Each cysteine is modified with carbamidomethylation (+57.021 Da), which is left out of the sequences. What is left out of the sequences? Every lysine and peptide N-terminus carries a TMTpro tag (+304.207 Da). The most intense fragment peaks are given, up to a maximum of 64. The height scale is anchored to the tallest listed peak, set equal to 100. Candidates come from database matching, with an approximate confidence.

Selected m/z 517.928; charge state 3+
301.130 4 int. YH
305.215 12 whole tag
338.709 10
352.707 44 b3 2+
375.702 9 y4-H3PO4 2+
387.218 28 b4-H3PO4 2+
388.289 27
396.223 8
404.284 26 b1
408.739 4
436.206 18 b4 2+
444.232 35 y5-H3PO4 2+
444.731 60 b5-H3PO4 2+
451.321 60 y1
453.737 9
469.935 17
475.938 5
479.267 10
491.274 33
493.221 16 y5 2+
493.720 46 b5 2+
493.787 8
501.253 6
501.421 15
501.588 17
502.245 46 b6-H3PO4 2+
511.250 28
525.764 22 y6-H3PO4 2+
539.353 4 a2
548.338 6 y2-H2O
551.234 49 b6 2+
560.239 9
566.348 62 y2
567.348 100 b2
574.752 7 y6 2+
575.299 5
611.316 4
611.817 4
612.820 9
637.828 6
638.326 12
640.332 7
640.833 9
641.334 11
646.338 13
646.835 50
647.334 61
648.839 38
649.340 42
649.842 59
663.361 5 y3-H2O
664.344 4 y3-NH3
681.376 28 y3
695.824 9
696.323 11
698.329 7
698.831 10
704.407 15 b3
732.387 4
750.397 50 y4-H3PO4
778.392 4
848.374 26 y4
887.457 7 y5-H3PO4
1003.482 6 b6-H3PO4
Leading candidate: VYHS(ph)DDK, probability 0.99
Chemical formula: C53[13C]14H105N12[15N]4O23P
Share of listed intensity explained: 58%
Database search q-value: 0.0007
From protein: Uncharacterized protein (PF3D7_0318500, O77372)
Protein positions: 486-492
Organism: Plasmodium falciparum

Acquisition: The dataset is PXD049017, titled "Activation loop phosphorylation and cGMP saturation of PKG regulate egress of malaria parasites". organism=Plasmodium falciparum 3D7. Conditions of this sample: strain: 3D7; material: schizonts; treatment: compound 2 for 2 h then washout for 15 min; extract: phosphopeptides (SMOAC TiO2 and Fe-NTA), high pH reversed-phase fraction; tmt mix: PKG-GFP control, pkg T695A and pkg T695E lines (rapamycin treated), 3 biological x 2 technical replicates; fraction: 4. Protein digestion was performed with trypsin. Fragmentation: CID; instrument: Orbitrap Eclipse.